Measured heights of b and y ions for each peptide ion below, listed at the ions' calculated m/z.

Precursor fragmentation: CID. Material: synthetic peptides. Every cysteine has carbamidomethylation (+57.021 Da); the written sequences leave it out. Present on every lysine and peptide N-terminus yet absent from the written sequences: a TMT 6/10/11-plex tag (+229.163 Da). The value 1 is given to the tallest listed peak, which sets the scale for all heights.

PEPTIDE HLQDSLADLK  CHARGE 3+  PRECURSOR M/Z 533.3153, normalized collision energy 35
<245.184, 0.01> = y2(2+)
<367.229, 0.01> = b1
<376.276, 1.00> = y1
<394.758, 0.02> = y5(2+)
<405.719, 0.23> = b5(2+)
<462.261, 0.48> = b6(2+)
<480.313, 0.02> = b2
<489.360, 0.41> = y2
<497.780, 0.72> = b7(2+)
<555.293, 0.86> = b8(2+)
<604.387, 0.72> = y3
<608.372, 0.03> = b3
<611.835, 0.50> = b9(2+)
<675.424, 0.58> = y4
<723.399, 0.03> = b4
<788.508, 0.03> = y5
<810.431, 0.04> = b5
<875.540, 0.01> = y6
<923.515, 0.04> = b6
<1109.579, 0.01> = b8

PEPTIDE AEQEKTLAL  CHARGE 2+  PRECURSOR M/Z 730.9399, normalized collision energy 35
<301.207, 0.04> = b1
<430.250, 0.09> = b2
<522.808, 0.12> = b5(2+)
<558.308, 0.04> = b3
<573.332, 0.38> = b6(2+)
<629.874, 0.53> = b7(2+)
<665.393, 1.00> = b8(2+)
<687.351, 0.11> = b4
<774.529, 0.10> = y5
<903.571, 0.04> = y6
<1031.630, 0.07> = y7
<1160.672, 0.06> = y8

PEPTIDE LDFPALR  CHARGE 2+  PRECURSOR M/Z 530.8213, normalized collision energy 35
<175.119, 0.08> = y1
<343.254, 0.06> = b1
<456.293, 0.06> = y4
<458.281, 0.91> = b2
<603.361, 1.00> = y5
<605.350, 0.18> = b3
<702.402, 0.02> = b4
<718.388, 0.11> = y6
<773.440, 0.29> = b5
<886.524, 0.20> = b6

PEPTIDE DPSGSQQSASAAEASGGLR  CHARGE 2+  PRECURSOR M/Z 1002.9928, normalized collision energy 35
<345.197, 0.48> = b1
<402.246, 0.02> = y4
<442.250, 0.01> = b2
<489.278, 0.06> = y5
<529.282, 0.05> = b3
<560.315, 0.26> = y6
<586.303, 0.05> = b4
<673.335, 0.07> = b5
<689.358, 0.09> = y7
<760.395, 0.13> = y8
<801.394, 0.10> = b6
<831.432, 0.33> = y9
<918.464, 0.24> = y10
<929.453, 0.17> = b7
<989.501, 0.09> = y11
<1016.485, 0.06> = b8
<1076.533, 0.27> = y12
<1087.522, 0.11> = b9
<1174.554, 0.08> = b10
<1204.592, 0.14> = y13
<1245.591, 0.07> = b11
<1316.628, 0.11> = b12
<1332.650, 0.08> = y14
<1419.682, 0.07> = y15
<1445.671, 0.17> = b13
<1476.704, 0.10> = y16
<1516.708, 0.05> = b14
<1563.736, 0.03> = y17
<1603.740, 0.02> = b15
<1660.761, 1.00> = b16
<1717.783, 0.02> = b17
<1830.867, 0.05> = b18

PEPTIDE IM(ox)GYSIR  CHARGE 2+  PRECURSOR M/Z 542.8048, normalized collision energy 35
<175.119, 0.66> = y1
<288.203, 0.16> = y2
<343.254, 0.64> = b1
<371.681, 0.01> = y6(2+)
<375.235, 0.12> = y3
<490.290, 0.47> = b2
<538.298, 0.03> = y4
<547.311, 0.02> = b3
<595.320, 0.17> = y5
<710.374, 0.44> = b4
<742.355, 0.56> = y6
<797.406, 0.82> = b5
<910.491, 1.00> = b6

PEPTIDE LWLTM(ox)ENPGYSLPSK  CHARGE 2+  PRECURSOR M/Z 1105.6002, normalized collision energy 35
<343.254, 0.06> = b1
<376.276, 0.12> = y1
<529.334, 0.19> = b2
<560.361, 1.00> = y3
<642.418, 0.31> = b3
<673.445, 0.19> = y4
<743.465, 0.25> = b4
<760.477, 0.31> = y5
<890.501, 0.06> = b5
<923.540, 0.12> = y6
<980.561, 0.12> = y7
<1019.543, 0.25> = b6
<1077.614, 1.00> = y8
<1133.586, 0.44> = b7
<1191.657, 0.31> = y9
<1320.700, 0.12> = y10
<1450.724, 0.19> = b10
<1467.735, 0.06> = y11
<1537.756, 0.06> = b11
<1568.783, 0.25> = y12
<1650.840, 0.19> = b12

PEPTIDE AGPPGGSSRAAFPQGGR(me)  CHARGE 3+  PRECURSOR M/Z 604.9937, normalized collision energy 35
<189.135, 0.04> = y1
<264.648, 0.07> = y5(2+)
<301.207, 0.21> = b1
<303.178, 0.06> = y3
<338.182, 0.02> = y6(2+)
<358.229, 0.28> = b2
<431.236, 0.04> = y4
<455.282, 0.12> = b3
<487.270, 0.05> = y9(2+)
<498.775, 0.38> = b9(2+)
<528.289, 0.52> = y5
<530.786, 0.05> = y10(2+)
<534.293, 0.08> = b10(2+)
<552.334, 0.03> = b4
<569.812, 0.25> = b11(2+)
<574.302, 0.10> = y11(2+)
<609.356, 0.06> = b5
<631.323, 0.02> = y13(2+)
<643.346, 0.69> = b12(2+)
<666.377, 0.17> = b6
<675.357, 0.22> = y6
<679.850, 0.10> = y14(2+)
<691.873, 0.06> = b13(2+)
<728.376, 0.45> = y15(2+)
<746.394, 0.23> = y7
<753.409, 0.15> = b7
<755.902, 0.28> = b14(2+)
<756.887, 1.00> = y16(2+)
<784.413, 0.26> = b15(2+)
<812.923, 0.73> = b16(2+)
<817.432, 0.33> = y8
<840.441, 0.11> = b8
<1285.685, 0.03> = b12

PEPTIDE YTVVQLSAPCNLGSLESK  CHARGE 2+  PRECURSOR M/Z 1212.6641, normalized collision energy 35
<376.276, 0.02> = y1
<393.234, 0.04> = b1
<463.308, 0.07> = y2
<494.281, 0.09> = b2
<592.350, 0.06> = y3
<593.350, 0.18> = b3
<692.418, 0.22> = b4
<705.434, 0.04> = y4
<792.466, 0.08> = y5
<820.477, 0.37> = b5
<849.488, 0.15> = y6
<933.561, 0.35> = b6
<962.572, 0.06> = y7
<1020.593, 0.29> = b7
<1076.615, 0.05> = y8
<1091.630, 0.18> = b8
<1236.646, 0.03> = y9
<1333.698, 1.00> = y10
<1348.713, 0.01> = b10
<1404.735, 0.24> = y11
<1462.756, 0.03> = b11
<1491.767, 0.36> = y12
<1575.840, 0.05> = b12
<1604.852, 0.14> = y13
<1632.862, 0.01> = b13
<1732.910, 0.09> = y14
<1831.979, 0.08> = y15
<1832.978, 0.05> = b15
<1931.047, 0.02> = y16
<1962.020, 0.02> = b16